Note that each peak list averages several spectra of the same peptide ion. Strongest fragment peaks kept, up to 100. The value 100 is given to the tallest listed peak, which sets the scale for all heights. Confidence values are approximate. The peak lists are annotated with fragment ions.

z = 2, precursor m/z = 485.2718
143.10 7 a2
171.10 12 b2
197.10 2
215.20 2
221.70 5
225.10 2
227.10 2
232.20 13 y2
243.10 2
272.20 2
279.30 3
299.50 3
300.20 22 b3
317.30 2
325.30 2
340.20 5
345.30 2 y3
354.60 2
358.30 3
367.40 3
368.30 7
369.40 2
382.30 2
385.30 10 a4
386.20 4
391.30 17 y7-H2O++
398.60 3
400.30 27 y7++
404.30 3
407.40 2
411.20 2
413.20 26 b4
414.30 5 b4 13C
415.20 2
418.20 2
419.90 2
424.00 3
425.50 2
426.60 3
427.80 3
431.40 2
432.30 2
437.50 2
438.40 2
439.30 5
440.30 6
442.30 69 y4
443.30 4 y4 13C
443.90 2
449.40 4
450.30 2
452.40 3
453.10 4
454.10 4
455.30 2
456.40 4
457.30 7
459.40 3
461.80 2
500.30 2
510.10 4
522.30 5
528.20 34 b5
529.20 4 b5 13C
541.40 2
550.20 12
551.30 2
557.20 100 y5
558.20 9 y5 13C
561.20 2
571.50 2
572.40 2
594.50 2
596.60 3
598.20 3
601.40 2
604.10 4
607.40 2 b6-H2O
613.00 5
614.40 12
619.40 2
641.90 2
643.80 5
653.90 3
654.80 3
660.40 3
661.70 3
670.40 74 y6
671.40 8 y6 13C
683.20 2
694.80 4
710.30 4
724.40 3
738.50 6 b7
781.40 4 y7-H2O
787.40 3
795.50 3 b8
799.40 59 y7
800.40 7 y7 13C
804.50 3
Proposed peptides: {"GIEIDPIGR": 0.99}
Mods: none
Calculated monoisotopic mass: 968.5291 Da
Explained intensity: 69%
Bond coverage: 7 of 8
Protein: HTH-type transcriptional regulatory protein TyrR (tyrR, P07604)
Location: 30-38
Protein's organism: Escherichia coli
Stretches of unproven order: G1-I2

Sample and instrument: The sample comes from Escherichia coli. The fragments were produced by CID. Low-resolution MS/MS; allow 0.5 m/z on fragment masses.